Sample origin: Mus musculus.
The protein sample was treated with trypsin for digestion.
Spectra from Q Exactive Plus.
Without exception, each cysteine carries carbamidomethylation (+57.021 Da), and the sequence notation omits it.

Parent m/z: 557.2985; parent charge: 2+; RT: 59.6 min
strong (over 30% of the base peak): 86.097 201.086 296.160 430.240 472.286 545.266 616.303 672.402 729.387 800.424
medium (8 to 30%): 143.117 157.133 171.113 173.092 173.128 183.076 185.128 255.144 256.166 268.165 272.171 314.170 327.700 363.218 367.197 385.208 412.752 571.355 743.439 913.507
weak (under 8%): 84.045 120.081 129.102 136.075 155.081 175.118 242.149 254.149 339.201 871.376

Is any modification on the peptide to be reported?
Yes. Modification(s): deamidation on N7.

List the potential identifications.
1. EALALAN[+0.9840]GTPR | 99%

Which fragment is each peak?
84.045 = immonium E-H2O | 86.097 = immonium L/I | 157.133 = int(AL-CO) | 173.092 = a2 | 175.118 = y1 | 183.076 = b2-H2O | 185.128 = int(AL) | 201.086 = b2 | 255.144 = y2-NH3 | 256.166 = int(ALA) | 272.171 = y2 | 296.160 = b3-H2O | 314.170 = b3 | 367.197 = b4-H2O | 385.208 = b4 | 430.240 = y4 | 545.266 = y5 | 616.303 = y6 | 729.387 = y7 | 800.424 = y8 | 913.507 = y9

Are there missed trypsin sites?
None were missed.

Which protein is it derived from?
Aldehyde dehydrogenase family 16 member A1 (Aldh16a1, Q571I9), residues 414 to 424.

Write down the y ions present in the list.
y1, y2, y4, y5, y6, y7, y8 and y9.